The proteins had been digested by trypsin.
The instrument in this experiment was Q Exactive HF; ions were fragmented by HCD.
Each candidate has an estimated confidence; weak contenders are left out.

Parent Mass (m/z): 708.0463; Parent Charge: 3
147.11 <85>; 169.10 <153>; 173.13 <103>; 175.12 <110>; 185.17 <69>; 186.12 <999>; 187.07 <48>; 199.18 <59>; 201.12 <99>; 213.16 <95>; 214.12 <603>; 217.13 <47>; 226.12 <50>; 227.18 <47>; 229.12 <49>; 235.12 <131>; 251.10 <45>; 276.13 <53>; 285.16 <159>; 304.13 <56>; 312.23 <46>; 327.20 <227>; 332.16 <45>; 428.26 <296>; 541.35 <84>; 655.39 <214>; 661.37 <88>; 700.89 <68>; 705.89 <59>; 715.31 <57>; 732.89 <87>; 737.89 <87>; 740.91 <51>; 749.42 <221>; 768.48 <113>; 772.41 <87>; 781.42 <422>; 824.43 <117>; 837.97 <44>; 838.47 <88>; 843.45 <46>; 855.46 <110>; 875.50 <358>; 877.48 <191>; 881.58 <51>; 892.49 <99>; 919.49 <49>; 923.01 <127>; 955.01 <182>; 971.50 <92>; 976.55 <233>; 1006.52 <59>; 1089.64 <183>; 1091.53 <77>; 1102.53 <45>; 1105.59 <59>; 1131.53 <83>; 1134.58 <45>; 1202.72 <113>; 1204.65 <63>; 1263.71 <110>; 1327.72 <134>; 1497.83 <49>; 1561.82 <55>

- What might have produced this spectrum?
  1. NVAYLPHGQNM(ox)LLNLPVGR	almost certain, 99%

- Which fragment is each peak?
  175.12  y1
186.12  a2
199.18  internal LL-CO
214.12  b2
227.18  internal LL
235.12  internal PH
285.16  b3
428.26  y4
541.35  y5
655.39  y6
700.89  y13-CH4SO++
732.89  y13++
749.42  y14-CH4SO++
768.48  y7
781.42  y14++
919.49  y16++
923.01  y17-CH4SO++
955.01  y17++
1263.71  y12-CH4SO
1327.72  y12
1497.83  y14-CH4SO
1561.82  y14

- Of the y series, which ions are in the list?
  y1, y4, y5, y6, y7, y12, y13, y14, y16 and y17.